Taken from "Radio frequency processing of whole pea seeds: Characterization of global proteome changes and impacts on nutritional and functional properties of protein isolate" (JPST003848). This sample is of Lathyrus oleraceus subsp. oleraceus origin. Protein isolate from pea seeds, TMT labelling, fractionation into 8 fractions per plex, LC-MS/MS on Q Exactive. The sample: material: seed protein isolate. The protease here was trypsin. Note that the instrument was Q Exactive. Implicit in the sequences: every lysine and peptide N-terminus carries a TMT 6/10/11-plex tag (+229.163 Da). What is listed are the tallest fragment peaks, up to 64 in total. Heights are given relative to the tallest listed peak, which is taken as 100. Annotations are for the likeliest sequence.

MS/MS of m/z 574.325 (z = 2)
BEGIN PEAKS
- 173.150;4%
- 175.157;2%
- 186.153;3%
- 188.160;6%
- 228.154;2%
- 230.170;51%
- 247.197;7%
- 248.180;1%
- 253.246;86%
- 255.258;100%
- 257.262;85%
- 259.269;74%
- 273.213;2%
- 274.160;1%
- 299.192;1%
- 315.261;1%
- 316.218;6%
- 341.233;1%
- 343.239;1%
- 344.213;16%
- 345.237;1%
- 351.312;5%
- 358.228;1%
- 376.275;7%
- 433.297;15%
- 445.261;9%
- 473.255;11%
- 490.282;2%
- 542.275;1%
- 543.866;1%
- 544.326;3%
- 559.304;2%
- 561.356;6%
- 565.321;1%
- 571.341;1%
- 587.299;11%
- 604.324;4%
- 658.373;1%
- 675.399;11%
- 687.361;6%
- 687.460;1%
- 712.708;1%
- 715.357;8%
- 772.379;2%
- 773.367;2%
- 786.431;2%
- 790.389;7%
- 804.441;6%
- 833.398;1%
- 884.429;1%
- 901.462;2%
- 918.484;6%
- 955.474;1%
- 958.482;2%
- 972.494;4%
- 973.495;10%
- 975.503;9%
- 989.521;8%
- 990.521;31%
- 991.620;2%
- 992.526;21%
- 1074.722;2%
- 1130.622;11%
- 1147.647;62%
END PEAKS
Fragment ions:
ion	m/z
y1+	376.275
y2+	433.297
y6+	804.441
b1+	344.213
b5+	715.357
b6+	772.379
y3-H2O+	544.326
y6-H2O+	786.431
a1+	316.218
a5+	687.361
parent-H2O++	565.321
parent+	1147.647
cleaved tag	230.170
Peptide: NGNAEGK
ID confidence: long shot
Also possible: none